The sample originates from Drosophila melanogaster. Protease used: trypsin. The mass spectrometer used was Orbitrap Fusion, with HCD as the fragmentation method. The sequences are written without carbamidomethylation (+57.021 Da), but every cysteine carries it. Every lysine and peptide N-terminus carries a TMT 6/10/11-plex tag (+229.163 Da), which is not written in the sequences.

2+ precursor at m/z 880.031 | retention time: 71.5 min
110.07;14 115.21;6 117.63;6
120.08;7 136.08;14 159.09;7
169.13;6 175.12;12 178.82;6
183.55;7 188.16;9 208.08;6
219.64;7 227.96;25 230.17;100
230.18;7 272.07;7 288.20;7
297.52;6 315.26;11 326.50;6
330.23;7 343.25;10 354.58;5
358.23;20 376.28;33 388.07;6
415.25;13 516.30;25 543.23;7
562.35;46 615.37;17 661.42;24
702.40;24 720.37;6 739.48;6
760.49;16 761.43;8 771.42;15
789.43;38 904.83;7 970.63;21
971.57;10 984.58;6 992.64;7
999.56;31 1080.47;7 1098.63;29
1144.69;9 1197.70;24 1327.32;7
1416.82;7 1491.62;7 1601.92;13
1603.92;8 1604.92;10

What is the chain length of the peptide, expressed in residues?
Number of residues: 12.

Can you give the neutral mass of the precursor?
(m/z − 1.00728) × 2 = 1758.047 Da.

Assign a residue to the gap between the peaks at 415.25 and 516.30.
With a residue mass of 101.05, threonine (T) matches the gap of 101.05.

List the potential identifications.
QGTVSSPIVVWK
Est. probability: 99%

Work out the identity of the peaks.
159.09: imm. W, 230.17: cleaved tag, 330.23: a1, 358.23: b1, 376.28: y1, 415.25: b2, 516.30: b3, 562.35: y2, 615.37: b4, 661.42: y3, 702.40: b5, 760.49: y4, 761.43: a6, 771.42: b6-H2O, 789.43: b6, 970.63: y6, 971.57: a8, 999.56: b8, 1098.63: b9, 1144.69: y8, 1197.70: b10

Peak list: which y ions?
y1, y2, y3, y4, y6 and y8.

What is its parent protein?
Catenin alpha (alpha-Cat, P35220), residues 859 to 870 (shared; other genes: 1).

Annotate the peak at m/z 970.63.
It is y6 at m/z 970.63: the last 6 residues (PIVVWK), charge 1+.